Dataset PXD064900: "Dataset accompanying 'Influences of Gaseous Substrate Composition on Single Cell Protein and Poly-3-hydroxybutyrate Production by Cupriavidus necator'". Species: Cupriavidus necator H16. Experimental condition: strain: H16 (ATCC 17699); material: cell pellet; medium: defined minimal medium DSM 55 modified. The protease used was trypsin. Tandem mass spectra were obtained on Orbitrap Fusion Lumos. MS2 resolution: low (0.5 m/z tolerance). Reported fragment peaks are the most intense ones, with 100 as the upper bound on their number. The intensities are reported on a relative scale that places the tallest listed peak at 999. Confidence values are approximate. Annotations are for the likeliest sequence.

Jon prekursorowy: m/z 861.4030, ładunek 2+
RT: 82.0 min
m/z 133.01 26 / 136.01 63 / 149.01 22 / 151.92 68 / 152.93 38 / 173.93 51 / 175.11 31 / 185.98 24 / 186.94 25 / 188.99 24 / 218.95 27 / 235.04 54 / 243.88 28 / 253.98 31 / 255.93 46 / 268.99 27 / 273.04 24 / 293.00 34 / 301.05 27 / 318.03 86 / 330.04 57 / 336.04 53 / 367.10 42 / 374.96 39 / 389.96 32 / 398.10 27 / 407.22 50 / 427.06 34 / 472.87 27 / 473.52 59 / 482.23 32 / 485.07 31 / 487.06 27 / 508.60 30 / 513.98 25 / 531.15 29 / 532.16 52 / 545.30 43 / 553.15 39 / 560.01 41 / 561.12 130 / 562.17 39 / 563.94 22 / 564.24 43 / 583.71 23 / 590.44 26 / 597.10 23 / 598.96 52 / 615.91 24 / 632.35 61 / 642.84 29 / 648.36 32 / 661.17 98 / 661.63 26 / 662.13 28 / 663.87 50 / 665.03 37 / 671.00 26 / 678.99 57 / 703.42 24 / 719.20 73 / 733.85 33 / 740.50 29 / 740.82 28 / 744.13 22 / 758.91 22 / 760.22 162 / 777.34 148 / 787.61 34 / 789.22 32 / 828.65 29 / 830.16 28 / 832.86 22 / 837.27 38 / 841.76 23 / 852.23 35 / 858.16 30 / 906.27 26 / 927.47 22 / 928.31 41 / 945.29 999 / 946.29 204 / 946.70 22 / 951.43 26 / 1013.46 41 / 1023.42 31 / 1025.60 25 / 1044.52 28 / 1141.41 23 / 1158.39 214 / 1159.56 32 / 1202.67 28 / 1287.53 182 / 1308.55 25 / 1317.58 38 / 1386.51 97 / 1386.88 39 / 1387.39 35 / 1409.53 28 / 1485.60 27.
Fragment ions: 561.12 y(5), 719.20 y(7), 945.29 y(9), 1158.39 y(11), 1287.53 y(12), 1386.51 y(13), 188.99 b(2), 336.04 b(3), 564.24 b(5), 777.34 b(7), 830.16 y(8)-H2O, 928.31 y(9)-NH3, 1141.41 y(11)-NH3, 318.03 b(3)-H2O, 661.17 b(6)-NH3, 760.22 b(7)-NH3, 562.17 y(5) isotope, 946.29 y(9) isotope, 1159.56 y(11) isotope
Match: TSFVENVPESAADAER
Confidence: 99%
Source protein: ABC-type transporter, periplasmic component (H16_A0935, Q0KD40); Taxon: Cupriavidus necator; Neutral mass: 1720.791 Da; Residues whose order the peaks leave open: T1-S2, N6-V7, P8-E9, S10-A11, A12-R16